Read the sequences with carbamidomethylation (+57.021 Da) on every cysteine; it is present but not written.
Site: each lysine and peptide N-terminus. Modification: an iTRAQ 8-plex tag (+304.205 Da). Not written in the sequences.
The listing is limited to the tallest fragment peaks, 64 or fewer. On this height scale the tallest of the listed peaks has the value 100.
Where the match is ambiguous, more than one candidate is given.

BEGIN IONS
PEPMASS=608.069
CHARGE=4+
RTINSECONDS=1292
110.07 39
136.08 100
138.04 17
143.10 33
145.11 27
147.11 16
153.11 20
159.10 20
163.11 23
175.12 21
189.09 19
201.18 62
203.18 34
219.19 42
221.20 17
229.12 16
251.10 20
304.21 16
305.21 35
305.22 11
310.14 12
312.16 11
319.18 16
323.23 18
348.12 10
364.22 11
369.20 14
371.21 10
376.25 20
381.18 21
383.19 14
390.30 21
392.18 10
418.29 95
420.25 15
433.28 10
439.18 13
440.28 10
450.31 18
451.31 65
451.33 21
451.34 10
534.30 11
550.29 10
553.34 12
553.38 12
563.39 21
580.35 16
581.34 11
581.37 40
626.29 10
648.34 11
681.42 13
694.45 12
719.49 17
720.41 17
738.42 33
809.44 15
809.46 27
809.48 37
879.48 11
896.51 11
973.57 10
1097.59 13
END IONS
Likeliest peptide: LYLDYSGTGTGTGTGTEK (90%)
Calculated mass: 2428.2583 Da; Explained intensity: 30%; Bonds covered: 8 of 17; Source protein: CBS domain-containing protein (Ahy_B08g089016, A0A444XWK4); Location: 1012-1029; Protein's organism: Arachis hypogaea; Precursor neutral mass: 2428.247 Da; Stretches of unproven order: Y5-T12, G13-T14, E17-K18
Identified fragments: 136.08 imm. Y, 390.30 a1, 392.18 YLD internal, 418.29 b1, 580.35 y2, 581.37 b2, 648.34 y11-H2O++, 681.42 y3, 694.45 b3, 720.41 y4-H2O, 738.42 y4, 809.46 b4, 879.48 y6-NH3, 896.51 y6

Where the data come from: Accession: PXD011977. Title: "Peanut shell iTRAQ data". Sampled organism(s): Arachis hypogaea. Sample details: run type: fraction series; material: shell; extract: high-pH reversed-phase peptide fraction; itraq channels: mixed treatment conditions. The digesting enzyme was trypsin. Measured on TripleTOF 5600.